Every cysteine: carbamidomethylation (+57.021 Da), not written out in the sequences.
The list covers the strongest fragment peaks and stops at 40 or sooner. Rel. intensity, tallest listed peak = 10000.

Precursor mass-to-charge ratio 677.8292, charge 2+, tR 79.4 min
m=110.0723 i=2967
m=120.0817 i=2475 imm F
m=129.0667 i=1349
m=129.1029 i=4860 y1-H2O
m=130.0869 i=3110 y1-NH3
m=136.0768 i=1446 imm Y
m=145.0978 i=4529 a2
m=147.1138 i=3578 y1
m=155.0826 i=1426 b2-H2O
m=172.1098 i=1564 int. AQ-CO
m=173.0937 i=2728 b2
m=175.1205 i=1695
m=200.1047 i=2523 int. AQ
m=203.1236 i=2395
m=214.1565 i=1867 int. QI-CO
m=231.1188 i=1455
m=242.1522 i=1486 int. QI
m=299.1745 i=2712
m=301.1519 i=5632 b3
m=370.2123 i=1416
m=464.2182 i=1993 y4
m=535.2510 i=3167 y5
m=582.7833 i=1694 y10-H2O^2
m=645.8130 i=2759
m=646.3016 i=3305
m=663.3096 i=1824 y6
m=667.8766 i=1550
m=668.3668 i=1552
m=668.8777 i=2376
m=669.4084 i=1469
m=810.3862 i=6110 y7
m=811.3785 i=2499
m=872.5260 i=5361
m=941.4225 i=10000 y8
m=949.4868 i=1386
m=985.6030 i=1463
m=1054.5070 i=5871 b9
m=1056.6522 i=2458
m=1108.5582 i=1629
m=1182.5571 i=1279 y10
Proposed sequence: TAQIMFQAYGD(-h2o)K
Certainty: fair, 80%
Other contenders: -

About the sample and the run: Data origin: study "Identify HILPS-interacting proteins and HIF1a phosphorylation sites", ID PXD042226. The sample is from Homo sapiens. Biotinylated RNA pull-downs run on SDS-PAGE, whole-lane gel slices excised; kinase reactions (PLK1, GST-HIF1a, cold ATP, 30°C 1 h) run on SDS-PAGE, GST-HIF1a bands excised; in-gel digestion, LC-MS/MS on Q Exactive. Conditions of this sample: material: RNA pull-down eluate; treatment: bait: biotinylated sense HILPS RNA. Protease for the digest: trypsin. Instrument used: Q Exactive. Fragmentation used: HCD.